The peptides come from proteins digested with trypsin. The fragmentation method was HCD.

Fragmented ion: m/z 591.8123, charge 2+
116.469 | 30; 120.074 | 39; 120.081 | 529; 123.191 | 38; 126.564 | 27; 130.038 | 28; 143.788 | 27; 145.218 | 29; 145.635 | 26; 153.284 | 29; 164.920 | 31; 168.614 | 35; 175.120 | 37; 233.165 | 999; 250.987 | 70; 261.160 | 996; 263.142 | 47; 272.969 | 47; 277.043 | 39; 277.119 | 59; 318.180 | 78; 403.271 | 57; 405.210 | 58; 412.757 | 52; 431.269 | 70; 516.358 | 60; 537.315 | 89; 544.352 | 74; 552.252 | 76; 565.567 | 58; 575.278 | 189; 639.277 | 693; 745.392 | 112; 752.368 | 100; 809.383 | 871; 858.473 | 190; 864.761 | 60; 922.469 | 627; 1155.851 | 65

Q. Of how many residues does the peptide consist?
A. Its length is 10 residues.

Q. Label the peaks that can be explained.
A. F immonium = 120.081, y1 = 175.120, a2 = 233.165, b2 = 261.160, a4 = 403.271, y3 = 405.210, b4 = 431.269, a5 = 516.358, b5 = 544.352, y4 = 552.252, y5-CH4SO = 575.278, y5 = 639.277, y6 = 752.368, y7 = 809.383, y8-CH4SO = 858.473, y8 = 922.469

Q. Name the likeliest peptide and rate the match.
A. FLLGISM(+15.99)TER
How sure: 0.99
Lower-ranked matches: -

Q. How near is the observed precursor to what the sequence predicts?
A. Calculated m/z: 591.8130; error: -1.2 ppm.